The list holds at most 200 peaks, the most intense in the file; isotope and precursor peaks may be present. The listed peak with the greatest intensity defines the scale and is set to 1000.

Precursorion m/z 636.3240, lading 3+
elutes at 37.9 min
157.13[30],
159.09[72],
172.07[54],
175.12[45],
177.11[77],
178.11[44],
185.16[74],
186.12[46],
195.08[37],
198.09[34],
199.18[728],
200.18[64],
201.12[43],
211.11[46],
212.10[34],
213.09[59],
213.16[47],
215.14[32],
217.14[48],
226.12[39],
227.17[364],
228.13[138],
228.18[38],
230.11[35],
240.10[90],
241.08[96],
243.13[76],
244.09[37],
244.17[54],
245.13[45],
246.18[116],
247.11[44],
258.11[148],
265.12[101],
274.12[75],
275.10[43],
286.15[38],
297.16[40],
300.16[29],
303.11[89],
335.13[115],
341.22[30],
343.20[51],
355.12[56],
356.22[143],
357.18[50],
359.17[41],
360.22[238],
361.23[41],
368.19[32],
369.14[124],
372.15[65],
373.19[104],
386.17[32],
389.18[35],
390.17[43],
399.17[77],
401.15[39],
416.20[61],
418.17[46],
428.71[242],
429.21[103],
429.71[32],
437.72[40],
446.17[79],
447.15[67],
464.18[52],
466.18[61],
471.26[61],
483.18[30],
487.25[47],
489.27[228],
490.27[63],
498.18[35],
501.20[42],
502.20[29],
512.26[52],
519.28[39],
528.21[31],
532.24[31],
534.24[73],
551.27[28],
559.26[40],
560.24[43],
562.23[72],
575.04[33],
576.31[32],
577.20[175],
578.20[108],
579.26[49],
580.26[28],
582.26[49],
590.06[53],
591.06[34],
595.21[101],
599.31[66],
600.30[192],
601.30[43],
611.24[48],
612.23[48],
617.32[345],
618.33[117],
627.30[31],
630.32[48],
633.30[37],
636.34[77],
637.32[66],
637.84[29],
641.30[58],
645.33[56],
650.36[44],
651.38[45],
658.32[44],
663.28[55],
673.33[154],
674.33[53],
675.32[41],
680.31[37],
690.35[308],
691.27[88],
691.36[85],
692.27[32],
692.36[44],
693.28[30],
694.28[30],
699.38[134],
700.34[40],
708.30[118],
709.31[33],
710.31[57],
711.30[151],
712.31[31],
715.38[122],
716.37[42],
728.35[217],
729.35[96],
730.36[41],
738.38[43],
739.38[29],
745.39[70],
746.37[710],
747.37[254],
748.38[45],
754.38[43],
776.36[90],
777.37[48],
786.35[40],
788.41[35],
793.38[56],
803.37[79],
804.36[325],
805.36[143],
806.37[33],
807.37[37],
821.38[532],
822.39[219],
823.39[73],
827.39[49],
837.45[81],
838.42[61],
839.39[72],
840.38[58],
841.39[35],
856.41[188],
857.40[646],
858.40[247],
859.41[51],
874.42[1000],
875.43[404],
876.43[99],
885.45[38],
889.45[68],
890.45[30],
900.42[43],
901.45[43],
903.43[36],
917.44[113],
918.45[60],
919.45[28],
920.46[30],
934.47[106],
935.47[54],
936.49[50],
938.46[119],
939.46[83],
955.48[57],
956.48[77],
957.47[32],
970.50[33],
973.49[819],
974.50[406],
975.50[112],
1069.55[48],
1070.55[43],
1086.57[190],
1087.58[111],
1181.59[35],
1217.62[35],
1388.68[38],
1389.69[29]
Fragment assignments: 246.18 y(2) +VK; 360.22 y(3) +N; 489.27 y(4) +E; 617.32 y(5) +Q; 746.37 y(6) +E; 874.42 y(7) +Q; 437.72 y(7)^2; 973.49 y(8) +V; 487.25 y(8)^2; 1086.57 y(9) +L; 1217.62 y(10) +M; 1388.68 y(12) +GN; 227.17 b(2) +LL; 356.22 b(3) +E; 519.28 b(4) +Y; 690.35 b(6) +GN; 821.38 b(7) +M; 934.47 b(8) +L; 343.20 y(3)-NH3; 599.31 y(5)-H2O; 600.30 y(5)-NH3; 300.16 y(5)-H2O^2; 728.35 y(6)-H2O; 729.35 y(6)-NH3; 856.41 y(7)-H2O; 857.40 y(7)-NH3; 428.71 y(7)-H2O^2; 955.48 y(8)-H2O; 1069.55 y(9)-NH3; 803.37 b(7)-H2O; 804.36 b(7)-NH3; 917.44 b(8)-NH3; 199.18 a(2); 630.32 p-H2O^3; 172.07 internal GN; 185.16 internal LV-CO; 213.16 internal LV; 215.14 internal LE-CO; 217.14 internal ML-CO; 228.13 internal VQ; 230.11 internal QE-CO; 240.10 internal QE-H2O; 243.13 internal LE; 244.09 internal EN; 245.13 internal ML; 258.11 internal QE; 303.11 internal GNM; 335.13 internal YGN; 341.22 internal LVQ; 357.18 internal VQE; 359.17 internal NML; 372.15 internal QEN; 386.17 internal QEQ; 416.20 internal GNML; 464.18 internal EYGN; 466.18 internal YGNM; 200.18 a(2)+i; 228.18 b(2)+i; 361.23 y(3)+i; 429.21 y(7)-H2O^2+i; 429.71 y(7)-H2O^2+2i; 490.27 y(4)+i; 601.30 y(5)-NH3+i; 618.33 y(5)+i; 691.36 b(6)+i; 692.36 b(6)+2i; 730.36 y(6)-NH3+i; 747.37 y(6)+i; 748.38 y(6)+2i; 805.36 b(7)-NH3+i; 806.37 b(7)-NH3+2i; 822.39 b(7)+i; 823.39 b(7)+2i; 858.40 y(7)-NH3+i; 859.41 y(7)-NH3+2i; 875.43 y(7)+i; 876.43 y(7)+2i; 974.50 y(8)+i; 975.50 y(8)+2i; 1070.55 y(9)-NH3+i; 1087.58 y(9)+i; 1389.69 y(12)+i
Peptide: LLEYGNMLVQEQENVK
Estimated confidence: confident, 99%
Chemical formula: C83H135N21O28S
Intensity explained: 66%
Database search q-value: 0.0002
Observed mass: 1905.950 Da

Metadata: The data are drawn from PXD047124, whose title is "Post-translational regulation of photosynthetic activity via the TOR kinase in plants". Sample origin: Nicotiana benthamiana. The sample: material: leaf; treatment: biotin labelling; time: 30 min; extract: streptavidin enrichment of biotinylated proteins. Proteolysis was carried out with trypsin. Acquisition: HCD on Q Exactive.